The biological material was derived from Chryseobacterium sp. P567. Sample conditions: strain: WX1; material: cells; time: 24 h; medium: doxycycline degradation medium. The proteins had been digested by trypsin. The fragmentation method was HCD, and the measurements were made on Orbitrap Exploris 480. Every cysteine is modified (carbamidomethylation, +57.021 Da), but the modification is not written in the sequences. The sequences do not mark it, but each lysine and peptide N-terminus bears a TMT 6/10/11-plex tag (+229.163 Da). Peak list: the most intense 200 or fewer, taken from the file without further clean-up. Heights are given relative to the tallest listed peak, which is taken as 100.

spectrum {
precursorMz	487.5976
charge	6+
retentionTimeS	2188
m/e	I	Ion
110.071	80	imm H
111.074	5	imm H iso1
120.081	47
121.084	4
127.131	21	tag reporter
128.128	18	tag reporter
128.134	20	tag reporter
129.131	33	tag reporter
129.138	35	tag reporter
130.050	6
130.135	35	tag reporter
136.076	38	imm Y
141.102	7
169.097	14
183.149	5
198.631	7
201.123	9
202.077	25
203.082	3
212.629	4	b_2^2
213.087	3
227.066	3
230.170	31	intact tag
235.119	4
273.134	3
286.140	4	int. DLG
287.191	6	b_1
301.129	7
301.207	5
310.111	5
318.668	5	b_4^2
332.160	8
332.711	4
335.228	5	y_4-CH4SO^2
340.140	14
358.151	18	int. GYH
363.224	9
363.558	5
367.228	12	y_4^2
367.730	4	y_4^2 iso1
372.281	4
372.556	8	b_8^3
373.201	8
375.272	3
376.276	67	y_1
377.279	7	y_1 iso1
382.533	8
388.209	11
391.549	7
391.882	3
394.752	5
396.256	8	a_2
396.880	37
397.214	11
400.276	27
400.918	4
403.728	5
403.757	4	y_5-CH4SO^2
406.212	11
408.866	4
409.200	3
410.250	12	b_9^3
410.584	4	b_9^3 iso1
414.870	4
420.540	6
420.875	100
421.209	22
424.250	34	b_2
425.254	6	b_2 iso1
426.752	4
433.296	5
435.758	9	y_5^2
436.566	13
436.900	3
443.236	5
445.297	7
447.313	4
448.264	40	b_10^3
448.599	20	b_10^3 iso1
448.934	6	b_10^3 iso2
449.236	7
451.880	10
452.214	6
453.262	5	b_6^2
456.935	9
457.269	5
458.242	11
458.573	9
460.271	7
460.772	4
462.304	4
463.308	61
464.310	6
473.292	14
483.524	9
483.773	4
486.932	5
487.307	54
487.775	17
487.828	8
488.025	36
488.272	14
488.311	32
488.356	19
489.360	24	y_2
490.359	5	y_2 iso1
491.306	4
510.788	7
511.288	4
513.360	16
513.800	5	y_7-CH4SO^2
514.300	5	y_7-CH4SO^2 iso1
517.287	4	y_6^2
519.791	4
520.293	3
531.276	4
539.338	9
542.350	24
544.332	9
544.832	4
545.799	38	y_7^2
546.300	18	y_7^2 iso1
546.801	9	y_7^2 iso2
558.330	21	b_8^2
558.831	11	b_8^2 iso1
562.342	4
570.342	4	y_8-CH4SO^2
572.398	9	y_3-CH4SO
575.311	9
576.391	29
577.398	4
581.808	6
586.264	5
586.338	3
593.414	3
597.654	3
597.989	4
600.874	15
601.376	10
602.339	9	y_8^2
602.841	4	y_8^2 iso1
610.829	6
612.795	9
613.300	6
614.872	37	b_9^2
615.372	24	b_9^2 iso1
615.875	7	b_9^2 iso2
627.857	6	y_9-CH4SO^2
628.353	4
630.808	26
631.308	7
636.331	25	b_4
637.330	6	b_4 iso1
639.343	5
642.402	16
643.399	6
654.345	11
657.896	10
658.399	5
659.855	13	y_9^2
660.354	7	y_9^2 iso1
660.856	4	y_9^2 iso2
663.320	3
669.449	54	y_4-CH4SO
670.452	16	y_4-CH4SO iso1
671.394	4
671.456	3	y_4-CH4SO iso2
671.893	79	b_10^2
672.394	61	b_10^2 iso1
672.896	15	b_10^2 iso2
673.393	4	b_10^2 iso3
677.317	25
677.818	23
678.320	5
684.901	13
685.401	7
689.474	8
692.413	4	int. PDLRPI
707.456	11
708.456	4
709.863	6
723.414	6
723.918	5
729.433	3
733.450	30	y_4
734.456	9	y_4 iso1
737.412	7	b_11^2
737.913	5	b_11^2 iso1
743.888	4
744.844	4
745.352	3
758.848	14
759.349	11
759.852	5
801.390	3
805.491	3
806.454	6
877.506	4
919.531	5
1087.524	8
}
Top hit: GHPDLRPILNMEDLGYHPM(+15.99)LK
Assignment confidence: confident, 99%
Other candidates: none close
Molecular formula: C125[13C]8H212N32[15N]2O35S2
Calculated monoisotopic mass: 2919.5505 Da
Explained intensity: 46%
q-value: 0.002
Measured neutral mass: 2919.542 Da
Order taken from the database: P3-D4, L5-R6, P7-I8, P18-M19